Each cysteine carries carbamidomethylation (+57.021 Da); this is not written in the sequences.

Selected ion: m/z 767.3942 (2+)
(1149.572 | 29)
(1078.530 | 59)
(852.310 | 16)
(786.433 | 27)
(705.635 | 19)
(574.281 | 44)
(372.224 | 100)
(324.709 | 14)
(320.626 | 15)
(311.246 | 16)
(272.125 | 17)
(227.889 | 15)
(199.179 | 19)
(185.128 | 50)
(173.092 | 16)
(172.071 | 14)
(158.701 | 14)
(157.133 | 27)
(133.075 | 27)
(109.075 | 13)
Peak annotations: y(3) (372.22), y(5) (574.28), y(7) (786.43), y(9) (1078.53), y(10) (1149.57), b(2) (185.13), a(2) (157.13), int AAE (272.13)
Assignment: LAAEAYEVLSDPQK 0.90
Modified residues: none
Formula: C68H108N16O24
Theoretical neutral mass: 1532.7722 Da
Mass error: +1.0 ppm
Matched intensity: 64%
Bonds covered: 6 of 13
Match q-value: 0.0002
From protein: Chaperone protein DnaJ (dnaJ, A0A1M5JP39)
Residues: 54-67
Organism: Flavobacterium johnsoniae
Measured neutral mass: 1532.774 Da

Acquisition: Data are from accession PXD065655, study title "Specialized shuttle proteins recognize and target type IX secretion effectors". Sample origin: Flavobacterium johnsoniae. Recorded for this sample: strain: CJ1827 (streptomycin-resistant derivative of ATCC 17061); material: cell lysate; medium: Casitone Yeast Extract (CYE); extract: anti-GFP co-immunoprecipitation after DSSO cross-linking. For digestion, trypsin was used. Acquisition was done on Q Exactive Plus. Charge deconvolution was applied to those fragments whose charge was readable.